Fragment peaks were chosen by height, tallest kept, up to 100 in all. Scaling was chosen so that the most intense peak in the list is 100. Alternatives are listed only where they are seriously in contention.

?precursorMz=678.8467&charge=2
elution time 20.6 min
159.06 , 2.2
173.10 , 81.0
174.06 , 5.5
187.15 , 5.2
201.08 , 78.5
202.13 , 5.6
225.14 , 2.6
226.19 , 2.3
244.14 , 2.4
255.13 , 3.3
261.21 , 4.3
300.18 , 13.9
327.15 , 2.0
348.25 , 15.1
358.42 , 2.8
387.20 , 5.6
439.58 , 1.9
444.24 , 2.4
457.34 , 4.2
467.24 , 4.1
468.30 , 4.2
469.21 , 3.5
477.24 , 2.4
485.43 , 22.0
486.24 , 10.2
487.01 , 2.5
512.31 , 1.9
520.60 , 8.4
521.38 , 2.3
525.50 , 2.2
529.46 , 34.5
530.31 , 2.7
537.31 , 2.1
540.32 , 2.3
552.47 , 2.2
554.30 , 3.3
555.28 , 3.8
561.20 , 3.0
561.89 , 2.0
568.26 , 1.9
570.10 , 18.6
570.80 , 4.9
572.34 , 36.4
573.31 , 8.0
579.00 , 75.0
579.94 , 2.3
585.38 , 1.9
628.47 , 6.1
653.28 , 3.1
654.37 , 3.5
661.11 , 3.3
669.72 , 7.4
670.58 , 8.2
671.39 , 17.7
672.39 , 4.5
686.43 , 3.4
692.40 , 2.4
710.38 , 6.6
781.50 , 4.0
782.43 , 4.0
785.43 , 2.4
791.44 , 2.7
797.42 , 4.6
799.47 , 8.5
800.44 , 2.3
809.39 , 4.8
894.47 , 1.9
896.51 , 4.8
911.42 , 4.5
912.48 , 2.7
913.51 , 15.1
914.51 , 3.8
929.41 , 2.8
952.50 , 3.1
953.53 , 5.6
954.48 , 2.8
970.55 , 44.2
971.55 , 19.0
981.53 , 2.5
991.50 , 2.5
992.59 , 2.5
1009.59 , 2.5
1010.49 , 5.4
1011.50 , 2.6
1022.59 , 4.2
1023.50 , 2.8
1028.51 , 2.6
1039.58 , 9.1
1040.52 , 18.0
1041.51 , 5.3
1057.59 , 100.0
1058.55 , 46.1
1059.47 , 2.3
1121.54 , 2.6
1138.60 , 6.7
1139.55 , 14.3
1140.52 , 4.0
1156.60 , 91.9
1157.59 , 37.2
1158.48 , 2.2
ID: TVVSGNQVSHSNK (secure)
Modifications: none | Elemental formula: C55H93N19O21 | Calculated mass: 1355.6793 Da | Mass error: -0.4 ppm | Bonds covered: 10 of 12 | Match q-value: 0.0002 | Order not shown by the fragments: T1-V2, N12-K13
Assignments: a2 (173.10), b2 (201.08), y2-NH3 (244.14), y2 (261.21), b3 (300.18), y3 (348.25), b4 (387.20), b5 (444.24), y4-NH3 (468.30), y4 (485.43), y10-H2O^2 (520.60), y10^2 (529.46), b6-H2O (540.32), y5-H2O (554.30), y5-NH3 (555.28), y11-H2O^2 (570.10), y5 (572.34), y5 13C (573.31), y11^2 (579.00), y6-NH3 (654.37), y6 (671.39), y6 13C (672.39), b7 (686.43), y7-H2O (781.50), b8 (785.43), y7 (799.47), y7 13C (800.44), y8-NH3 (896.51), y8 (913.51), y8 13C (914.51), y9-H2O (952.50), y9-NH3 (953.53), y9-NH3 13C (954.48), y9 (970.55), y9 13C (971.55), a10 (981.53), b10-H2O (991.50), b10-NH3 (992.59), b10 (1009.59), y10-H2O (1039.58), y10-NH3 (1040.52), y10-NH3 13C (1041.51), y10 (1057.59), y10 13C (1058.55), y11-H2O (1138.60), y11-NH3 (1139.55), y11-NH3 13C (1140.52), y11 (1156.60), y11 13C (1157.59)

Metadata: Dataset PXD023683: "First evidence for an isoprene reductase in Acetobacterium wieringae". Experimental condition: organism: enrichment culture (Acetobacterium wieringae and Comamonas sp.); material: cells; medium: H2/bicarbonate minimal medium; treatment: no isoprene; time: 10 days. Proteolysis: trypsin. Fragmentation was carried out by HCD, with Orbitrap Fusion Lumos as the instrument. Fragment tolerance: 0.5 m/z.